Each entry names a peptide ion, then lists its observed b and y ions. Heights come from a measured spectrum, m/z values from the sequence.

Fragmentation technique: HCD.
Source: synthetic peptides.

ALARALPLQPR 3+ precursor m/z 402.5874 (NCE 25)
136.589 2 y2++
175.119 7 y1
185.128 10 b2
242.156 3 b5++
272.172 36 y2
298.698 9 b6++
305.687 48 y5++
347.224 28 b7++
400.230 46 y3
403.766 1 b8++
412.267 10 b4
475.798 2 y8++
483.304 26 b5
511.317 100 y9++
513.314 33 y4
567.859 21 y10++
596.388 72 b6
610.367 85 y5
794.488 1 y7
806.525 11 b8

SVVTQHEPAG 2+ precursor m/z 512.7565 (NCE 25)
147.076 1 y2
187.108 79 b2
244.129 15 y3
286.176 22 b3
370.172 2 y7++
373.172 2 y4
387.224 5 b4
391.196 3 b7++
419.706 45 y8++
439.722 5 b8++
475.241 8 b9++
510.231 9 y5
638.289 9 y6
652.341 2 b6
739.337 66 y7
781.384 15 b7
838.405 100 y8

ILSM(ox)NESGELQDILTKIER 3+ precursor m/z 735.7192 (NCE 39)
175.119 56 y1
227.175 36 b2
304.162 25 y2
314.207 9 b3
323.698 4 y5++
380.240 6 y6++
417.246 45 y3
436.782 4 y7++
545.341 37 y4
558.325 6 y9++
614.867 10 y10++
646.388 92 y5
704.328 3 b6
707.899 7 y12++
751.415 9 y13++
759.472 100 y6
815.936 4 y14++
872.556 63 y7
872.957 3 y15++
977.424 5 b9
987.583 75 y8
1115.642 52 y9
1228.726 28 y10
1357.769 6 y11
1414.790 16 y12
1501.822 19 y13
1630.865 3 y14

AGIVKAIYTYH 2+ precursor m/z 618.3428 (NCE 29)
156.077 100 y1
242.150 65 b3
319.140 24 y2
341.218 17 b4
420.188 13 y3
448.237 13 y7++
469.313 5 b5
497.771 19 y8++
540.350 14 b6
554.313 10 y9++
582.824 10 y10++
583.251 19 y4
653.434 8 b7
696.335 17 y5
767.372 42 y6
816.498 9 b8
895.467 40 y7
917.545 9 b9
994.536 12 y8
1080.609 13 b10

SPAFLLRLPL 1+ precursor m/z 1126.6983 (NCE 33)
229.155 6 y2
256.129 16 b3
403.198 29 b4
498.340 8 y4
516.282 39 b5
629.366 22 b6
724.508 6 y6
785.467 100 b7
871.576 5 y7
898.551 34 b8
942.614 6 y8
995.604 6 b9
1039.666 6 y9

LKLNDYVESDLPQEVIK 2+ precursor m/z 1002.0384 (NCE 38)
147.113 42 y1
242.186 55 b2
260.197 34 y2
355.270 38 b3
359.265 18 y3
469.313 8 b4
488.308 26 y4
584.340 14 b5
589.290 5 b10++
616.366 4 y5
713.419 100 y6
747.404 8 b6
826.503 22 y7
846.472 11 b7
941.530 5 y8
975.515 5 b8
1028.562 12 y9
1062.547 3 b9
1157.605 11 y10
1177.573 21 b10
1256.673 9 y11
1290.658 13 b11
1419.737 3 y12
1534.764 1 y13